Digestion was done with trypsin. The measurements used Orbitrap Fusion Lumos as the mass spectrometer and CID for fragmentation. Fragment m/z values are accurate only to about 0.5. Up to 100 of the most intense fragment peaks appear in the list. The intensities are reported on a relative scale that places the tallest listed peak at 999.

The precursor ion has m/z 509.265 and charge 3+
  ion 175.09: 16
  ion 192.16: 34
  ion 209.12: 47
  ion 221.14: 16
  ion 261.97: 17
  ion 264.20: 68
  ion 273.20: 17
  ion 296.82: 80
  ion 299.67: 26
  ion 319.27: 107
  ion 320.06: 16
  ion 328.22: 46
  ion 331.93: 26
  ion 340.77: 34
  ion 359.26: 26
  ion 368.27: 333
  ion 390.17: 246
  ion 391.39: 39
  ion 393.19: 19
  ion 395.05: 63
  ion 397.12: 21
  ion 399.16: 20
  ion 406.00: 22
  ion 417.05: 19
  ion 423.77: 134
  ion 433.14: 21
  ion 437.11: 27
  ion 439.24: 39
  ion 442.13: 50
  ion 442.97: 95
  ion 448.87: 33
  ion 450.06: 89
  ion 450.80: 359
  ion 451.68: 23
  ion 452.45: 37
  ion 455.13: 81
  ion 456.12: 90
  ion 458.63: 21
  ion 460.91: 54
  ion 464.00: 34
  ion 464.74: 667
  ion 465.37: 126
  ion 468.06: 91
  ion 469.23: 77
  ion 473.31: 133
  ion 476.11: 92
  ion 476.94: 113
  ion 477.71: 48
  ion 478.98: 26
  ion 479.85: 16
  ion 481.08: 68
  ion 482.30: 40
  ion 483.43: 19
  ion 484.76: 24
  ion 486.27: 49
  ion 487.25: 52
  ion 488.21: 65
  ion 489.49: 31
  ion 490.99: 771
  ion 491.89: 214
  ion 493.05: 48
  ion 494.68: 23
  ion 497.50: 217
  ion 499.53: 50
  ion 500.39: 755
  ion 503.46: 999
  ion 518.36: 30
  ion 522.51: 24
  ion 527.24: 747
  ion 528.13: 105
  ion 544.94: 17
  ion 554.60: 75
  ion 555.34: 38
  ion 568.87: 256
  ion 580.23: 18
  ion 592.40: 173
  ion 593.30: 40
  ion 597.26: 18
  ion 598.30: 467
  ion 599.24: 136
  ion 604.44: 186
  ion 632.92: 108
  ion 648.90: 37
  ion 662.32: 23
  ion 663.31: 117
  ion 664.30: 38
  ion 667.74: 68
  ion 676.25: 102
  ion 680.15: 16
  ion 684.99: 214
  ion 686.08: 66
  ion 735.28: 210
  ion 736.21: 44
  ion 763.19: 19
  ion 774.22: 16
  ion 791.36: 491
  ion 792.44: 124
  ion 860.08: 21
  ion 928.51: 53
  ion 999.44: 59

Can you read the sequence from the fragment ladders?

For precursor m/z 509.265 and charge 3+: neutral mass 1524.773 Da.

y ladder (C-terminus first), start = water + proton (19.018):
y1 175.09: +156.07 = R
y3 319.27: +144.18 = a gap, perhaps G + S
y4 390.17: +70.90 = A
y5 527.24: +137.07 = H
y6 598.30: +71.06 = A
y7 735.28: +136.98 = H
Subtracting the last y ion from MH+: 790.50 = an open gap

b ions, from the N-terminus, starting at a proton (1.007):
b1 393.19: +392.18 = Y with the terminal +229.16
b3 592.40: +199.21 = a gap, perhaps A + Q
b4 663.31: +70.91 = A
b5 791.36: +128.05 = Q
b6 928.51: +137.15 = H
b7 999.44: +70.93 = A

The steps fix [+229.1629]-Y[199.21]AQHAHA[144.18]R, where a mass stands for residues that they leave open.

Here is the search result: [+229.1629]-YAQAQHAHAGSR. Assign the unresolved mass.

AQ weighs 199.096, for the gap of 199.21.
GS weighs 144.053, for the gap of 144.18.
The whole peptide comes to 1524.775 Da, against 1524.773 measured.

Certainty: 99%
Explained peaks:
y1 175.09
b3 2+ 296.82
y6 2+ 299.67
y3 319.27
y7 2+ 368.27
y4 390.17
b1 393.19
b6 2+ 464.74
y9 2+ 468.06
b7 2+ 500.39
precursor-H2O 3+ 503.46
y5 527.24
y5 13C 528.13
b8 2+ 568.87
b3 592.40
b3 13C 593.30
y6 598.30
y6 13C 599.24
b9 2+ 604.44
b10 2+ 632.92
b4 663.31
b4 13C 664.30
b11 2+ 676.25
y7 735.28
y7 13C 736.21
b5 791.36
b5 13C 792.44
b6 928.51
b7 999.44